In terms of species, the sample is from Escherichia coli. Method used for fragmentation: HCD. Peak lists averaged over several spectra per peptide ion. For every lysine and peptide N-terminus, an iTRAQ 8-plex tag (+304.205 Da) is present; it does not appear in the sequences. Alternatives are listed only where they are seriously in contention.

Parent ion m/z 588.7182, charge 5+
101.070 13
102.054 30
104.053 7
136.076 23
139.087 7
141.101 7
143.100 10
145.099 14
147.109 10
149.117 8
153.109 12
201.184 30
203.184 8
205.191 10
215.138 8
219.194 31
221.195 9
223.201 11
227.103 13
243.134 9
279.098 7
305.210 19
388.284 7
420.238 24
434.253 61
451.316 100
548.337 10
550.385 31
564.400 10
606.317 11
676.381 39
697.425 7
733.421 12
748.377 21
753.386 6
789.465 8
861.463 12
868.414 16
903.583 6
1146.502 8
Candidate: EIELEDKFENMGAQM[Oxidation]VK, 0.85; alternatively EIELEDKFENM[Oxidation]GAQMVK, 0.05
The peaks do not settle the modification site.
PTMs: oxidation on M15; Chemical formula: C107[13C]21H211N30[15N]3O40S2; Calculated mass: 2938.5548 Da; Explained intensity: 48%; Backbone bonds with an ion: 7 of 16; Protein match: Chaperonin GroEL (groEL, P0A6F5)
Peak labels under the best match:
101.070 13 (Q immonium)
102.054 30 (E immonium)
104.053 7 (M immonium)
136.076 23 (none)
139.087 7 (none)
141.101 7 (none)
143.100 10 (none)
145.099 14 (none)
147.109 10 (none)
149.117 8 (none)
153.109 12 (none)
201.184 30 (none)
203.184 8 (none)
205.191 10 (none)
215.138 8 (none)
219.194 31 (none)
221.195 9 (none)
223.201 11 (none)
227.103 13 (none)
243.134 9 (none)
279.098 7 (none)
305.210 19 (cleaved tag)
388.284 7 (none)
420.238 24 (none)
434.253 61 (b(1))
451.316 100 (y(1))
548.337 10 (none)
550.385 31 (y(2))
564.400 10 (none)
606.317 11 (none)
676.381 39 (b(3))
697.425 7 (y(3))
733.421 12 (b(7)^2)
748.377 21 (none)
753.386 6 (none)
789.465 8 (b(4))
861.463 12 (none)
868.414 16 (none)
903.583 6 (none)
1146.502 8 (none)